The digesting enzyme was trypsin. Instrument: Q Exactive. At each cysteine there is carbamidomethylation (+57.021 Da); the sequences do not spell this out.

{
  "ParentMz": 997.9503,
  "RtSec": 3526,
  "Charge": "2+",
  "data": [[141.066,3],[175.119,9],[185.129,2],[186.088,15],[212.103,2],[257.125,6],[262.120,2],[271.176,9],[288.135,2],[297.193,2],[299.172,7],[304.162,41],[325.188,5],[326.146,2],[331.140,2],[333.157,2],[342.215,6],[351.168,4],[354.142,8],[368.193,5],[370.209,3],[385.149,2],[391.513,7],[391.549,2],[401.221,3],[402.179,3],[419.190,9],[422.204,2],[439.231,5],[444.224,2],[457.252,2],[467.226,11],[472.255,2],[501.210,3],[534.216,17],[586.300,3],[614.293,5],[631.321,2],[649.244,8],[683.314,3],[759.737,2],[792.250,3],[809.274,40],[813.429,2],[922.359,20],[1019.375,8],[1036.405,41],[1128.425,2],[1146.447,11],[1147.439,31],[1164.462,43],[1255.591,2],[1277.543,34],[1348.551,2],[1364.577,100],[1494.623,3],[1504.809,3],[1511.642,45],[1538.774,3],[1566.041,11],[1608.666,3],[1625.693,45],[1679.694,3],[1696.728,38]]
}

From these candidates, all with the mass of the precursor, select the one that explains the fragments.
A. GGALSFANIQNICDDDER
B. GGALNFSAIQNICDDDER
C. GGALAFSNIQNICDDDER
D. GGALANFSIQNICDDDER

D
Ion types: b and y; matched: 13 for A, 13 for B, 15 for C and 18 for D.

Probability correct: 0.99
What each peak is: y1 = 175.119, y2 = 304.162, y3 = 419.190, y4 = 534.216, y5 = 649.244, y6 = 809.274, y7 = 922.359, y8 = 1036.405, y9 = 1164.462, y10 = 1277.543, y11 = 1364.577, y12 = 1511.642, y13 = 1625.693, y14 = 1696.728, b3 = 186.088, b4 = 299.172, b5 = 370.209, b7 = 631.321, y6-NH3 = 792.250, y8-NH3 = 1019.375, y9-H2O = 1146.447, y9-NH3 = 1147.439, y12-NH3 = 1494.623, y13-NH3 = 1608.666, y14-NH3 = 1679.694, b6-NH3 = 467.226, b7-NH3 = 614.293, b9-H2O = 813.429, a4 = 271.176, a5 = 342.215, internal AL = 185.129, internal NF = 262.120, internal ANF = 333.157